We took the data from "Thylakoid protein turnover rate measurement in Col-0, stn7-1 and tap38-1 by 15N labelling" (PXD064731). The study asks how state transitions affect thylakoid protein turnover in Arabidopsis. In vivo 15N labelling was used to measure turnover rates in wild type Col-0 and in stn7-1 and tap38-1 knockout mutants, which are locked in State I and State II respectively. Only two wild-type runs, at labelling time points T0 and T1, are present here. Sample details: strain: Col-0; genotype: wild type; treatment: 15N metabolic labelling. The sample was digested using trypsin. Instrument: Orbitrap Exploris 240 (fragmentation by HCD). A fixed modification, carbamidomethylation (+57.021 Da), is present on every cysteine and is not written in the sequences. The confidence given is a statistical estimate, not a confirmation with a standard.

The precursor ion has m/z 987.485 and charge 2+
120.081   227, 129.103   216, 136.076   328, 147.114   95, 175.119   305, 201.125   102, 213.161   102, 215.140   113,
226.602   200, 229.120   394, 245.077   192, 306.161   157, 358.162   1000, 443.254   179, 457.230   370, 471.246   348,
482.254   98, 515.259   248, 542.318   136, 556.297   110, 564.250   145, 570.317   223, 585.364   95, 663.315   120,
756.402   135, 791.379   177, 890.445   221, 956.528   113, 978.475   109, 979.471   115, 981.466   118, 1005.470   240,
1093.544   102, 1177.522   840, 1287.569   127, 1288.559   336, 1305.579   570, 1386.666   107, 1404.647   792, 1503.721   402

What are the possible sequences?
LDEIVVQGDDVQVEEMR, 99%

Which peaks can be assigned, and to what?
[(175.119, "y1"), (306.161, "y2"), (564.250, "y4"), (663.315, "y5"), (791.379, "y6"), (890.445, "y7"), (1005.470, "y8"), (1177.522, "y10"), (1305.579, "y11"), (1404.647, "y12"), (1503.721, "y13"), (229.120, "b2"), (358.162, "b3"), (471.246, "b4"), (570.317, "b5"), (1287.569, "y11-H2O"), (1288.559, "y11-NH3"), (201.125, "a2"), (443.254, "a4"), (542.318, "a5"), (978.475, "precursor-H2O^2+"), (213.161, "int. IV"), (245.077, "int. DE"), (457.230, "int. DEIV")]

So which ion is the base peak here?
The signal at m/z 358.162 corresponds to b3, namely the first 3 residues (LDE), charge 1+.

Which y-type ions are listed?
y1, y2, y4, y5, y6, y7, y8, y10, y11, y12 and y13.